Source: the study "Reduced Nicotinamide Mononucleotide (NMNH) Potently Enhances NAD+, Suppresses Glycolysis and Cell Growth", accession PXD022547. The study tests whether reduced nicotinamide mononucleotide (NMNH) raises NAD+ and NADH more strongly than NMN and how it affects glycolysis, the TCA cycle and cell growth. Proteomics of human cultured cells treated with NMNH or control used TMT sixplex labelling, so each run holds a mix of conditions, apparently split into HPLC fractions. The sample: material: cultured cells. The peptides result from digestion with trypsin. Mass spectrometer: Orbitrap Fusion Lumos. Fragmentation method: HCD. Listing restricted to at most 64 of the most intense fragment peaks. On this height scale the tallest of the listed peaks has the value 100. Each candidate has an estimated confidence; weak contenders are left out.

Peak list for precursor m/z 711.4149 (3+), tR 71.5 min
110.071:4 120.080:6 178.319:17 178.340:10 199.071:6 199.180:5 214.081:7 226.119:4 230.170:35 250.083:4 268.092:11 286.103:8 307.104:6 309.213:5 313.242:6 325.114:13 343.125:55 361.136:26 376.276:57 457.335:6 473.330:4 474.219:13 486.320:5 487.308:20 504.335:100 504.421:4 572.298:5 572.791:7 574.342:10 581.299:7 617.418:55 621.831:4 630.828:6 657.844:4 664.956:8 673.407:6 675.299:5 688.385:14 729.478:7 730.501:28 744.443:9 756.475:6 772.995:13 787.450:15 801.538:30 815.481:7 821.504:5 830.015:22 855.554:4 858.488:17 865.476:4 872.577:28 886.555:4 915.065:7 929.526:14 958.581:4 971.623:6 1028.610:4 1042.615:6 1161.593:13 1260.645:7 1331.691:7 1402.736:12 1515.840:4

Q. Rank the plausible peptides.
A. (ac)-SSSGLNSEK(tmt)VAALIQK(tmt)
Match confidence: 99%
Not ruled out: none in contention

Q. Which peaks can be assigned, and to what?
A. 376.276: y1 | 504.335: y2 | 617.418: y3 | 309.213: y3 2+ | 730.501: y4 | 801.538: y5 | 872.577: y6 | 486.320: y7 2+ | 664.956: y8 2+ | 729.478: y9 2+ | 772.995: y10 2+ | 830.015: y11 2+ | 886.555: y12 2+ | 915.065: y13 2+ | 958.581: y14 2+ | 361.136: b4 | 474.219: b5 | 675.299: b7 | 1161.593: b9 | 581.299: b9 2+ | 630.828: b10 2+ | 1331.691: b11 | 1402.736: b12 | 487.308: y2-NH3 | 855.554: y6-NH3 | 821.504: y11-NH3 2+ | 199.071: b2-H2O | 286.103: b3-H2O | 343.125: b4-H2O | 572.298: b9-H2O 2+ | 572.791: b9-NH3 2+ | 621.831: b10-H2O 2+ | 657.844: b11-NH3 2+ | 457.335: internal-K(tmt)V | 574.342: internal-SEK(tmt) | 673.407: internal-SEK(tmt)V | 688.385: internal-NSEK(tmt) | 230.170: tag ion

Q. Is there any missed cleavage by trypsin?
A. 1 found, after K9.

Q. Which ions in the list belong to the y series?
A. y1, y2, y3, y4, y5, y6, y7, y8, y9, y10, y11, y12, y13 and y14.